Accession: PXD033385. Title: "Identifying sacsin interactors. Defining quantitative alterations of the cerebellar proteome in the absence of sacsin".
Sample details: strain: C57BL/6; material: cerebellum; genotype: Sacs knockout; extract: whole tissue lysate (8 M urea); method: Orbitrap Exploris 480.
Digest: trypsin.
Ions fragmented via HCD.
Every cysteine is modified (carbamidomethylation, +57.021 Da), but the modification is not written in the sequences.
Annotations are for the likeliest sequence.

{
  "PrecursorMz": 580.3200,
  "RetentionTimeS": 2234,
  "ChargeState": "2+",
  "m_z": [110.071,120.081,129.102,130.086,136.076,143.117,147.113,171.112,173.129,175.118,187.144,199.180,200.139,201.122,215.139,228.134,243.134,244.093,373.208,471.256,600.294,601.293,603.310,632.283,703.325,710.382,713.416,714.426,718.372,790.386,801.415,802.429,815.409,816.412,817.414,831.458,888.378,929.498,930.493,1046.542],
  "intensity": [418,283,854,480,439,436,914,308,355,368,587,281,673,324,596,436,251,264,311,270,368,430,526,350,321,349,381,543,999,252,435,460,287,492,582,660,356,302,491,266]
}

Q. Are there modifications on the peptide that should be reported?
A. None.

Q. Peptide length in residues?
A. Number of residues: 10.

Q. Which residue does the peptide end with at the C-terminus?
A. It is arginine (R).

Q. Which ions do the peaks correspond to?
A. a2 at 173.129; y1 at 175.118; b2 at 201.122; y8-H2O^2 at 471.256; y6 at 718.372; y7 at 831.458; y9 at 1046.542

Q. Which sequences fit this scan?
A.
1) LSQISEDVIR (firm)

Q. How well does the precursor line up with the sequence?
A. A theoretical m/z of 580.3195 puts the error at +0.9 ppm.